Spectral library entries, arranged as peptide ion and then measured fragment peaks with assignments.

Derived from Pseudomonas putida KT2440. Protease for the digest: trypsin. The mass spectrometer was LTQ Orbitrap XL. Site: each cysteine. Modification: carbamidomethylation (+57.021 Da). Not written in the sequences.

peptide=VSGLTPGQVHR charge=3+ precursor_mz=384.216
84.0452 3 Q-NH3 immonium
84.0814 26
86.0969 64 L/I immonium
110.0714 11 H immonium
120.0808 66
129.1024 32
130.0864 3
143.1181 11 int(GL-CO)
147.1126 3
159.1125 29 a2
171.1125 17 int(GL)
175.1191 28 y1
187.1078 17 b2
258.1454 13 int(SGL)
312.1773 3 y2
329.1862 12
347.1936 77 y6²⁺
359.1902 11 int(SGLT)
397.7173 24 y7²⁺
487.3350 15
596.3236 13 y5
693.3777 100 y6
Confidence: 0.99

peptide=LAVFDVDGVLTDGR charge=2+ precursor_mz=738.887
110.0714 3
120.0806 22 F immonium
143.1176 18 int(AV-CO)
157.1329 20 a2
171.1125 7 int(AV)
175.1180 7 y1
185.1280 100 b2
219.1494 8
232.1403 35 y2
239.1747 13
284.1969 37 b3
362.1698 20 int(VFD)
448.2180 12 y4
561.2982 28 y5
659.3309 3
717.3865 54 y7
758.3872 4
832.4144 65 y8
931.4846 34 y9
1027.3928 4
1028.3832 3
1046.5082 57 y10
1193.5745 68 y11
1292.6560 4 y12
Confidence: 0.99